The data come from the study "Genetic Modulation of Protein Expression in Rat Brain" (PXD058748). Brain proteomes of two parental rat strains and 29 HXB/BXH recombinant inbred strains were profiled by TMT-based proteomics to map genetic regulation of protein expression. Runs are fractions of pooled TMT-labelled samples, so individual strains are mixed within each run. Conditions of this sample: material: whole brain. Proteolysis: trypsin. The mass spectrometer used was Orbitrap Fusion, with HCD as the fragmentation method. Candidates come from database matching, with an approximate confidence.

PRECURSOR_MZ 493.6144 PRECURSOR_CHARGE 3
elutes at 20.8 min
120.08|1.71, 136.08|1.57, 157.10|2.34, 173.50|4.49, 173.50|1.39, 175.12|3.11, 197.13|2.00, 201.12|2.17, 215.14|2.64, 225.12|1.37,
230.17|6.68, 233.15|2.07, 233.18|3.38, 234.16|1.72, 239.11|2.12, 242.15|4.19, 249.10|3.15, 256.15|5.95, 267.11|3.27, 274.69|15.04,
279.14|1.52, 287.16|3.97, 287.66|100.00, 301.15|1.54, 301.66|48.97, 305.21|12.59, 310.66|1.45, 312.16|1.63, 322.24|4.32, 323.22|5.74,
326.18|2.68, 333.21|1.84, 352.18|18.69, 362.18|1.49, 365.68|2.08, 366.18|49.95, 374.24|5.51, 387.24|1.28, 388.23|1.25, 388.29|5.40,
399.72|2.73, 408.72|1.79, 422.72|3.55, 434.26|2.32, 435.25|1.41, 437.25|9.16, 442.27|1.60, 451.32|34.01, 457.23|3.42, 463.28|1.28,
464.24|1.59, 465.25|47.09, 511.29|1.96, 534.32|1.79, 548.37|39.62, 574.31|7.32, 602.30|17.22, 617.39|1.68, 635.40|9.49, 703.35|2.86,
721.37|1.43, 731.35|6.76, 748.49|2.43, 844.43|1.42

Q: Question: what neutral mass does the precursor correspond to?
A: Computed: 1477.821 Da. Method: (m/z − 1.00728) × 3.

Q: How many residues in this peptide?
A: 7 residues long.

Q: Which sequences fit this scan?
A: {"(tmtpro)-C(cam)HELSPK(tmtpro)": 0.99}

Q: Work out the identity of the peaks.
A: 451.32 y1 | 548.37 y2 | 274.69 y2 2+ | 635.40 y3 | 748.49 y4 | 465.25 b1 | 602.30 b2 | 301.66 b2 2+ | 731.35 b3 | 366.18 b3 2+ | 844.43 b4 | 422.72 b4 2+ | 617.39 y3-H2O | 457.23 b5-H2O 2+ | 437.25 a1 | 574.31 a2 | 703.35 a3 | 201.12 int. LS | 239.11 int. HE-CO | 249.10 int. HE-H2O | 267.11 int. HE | 305.21 cleaved tag

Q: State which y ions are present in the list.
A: y1, y2, y3 and y4.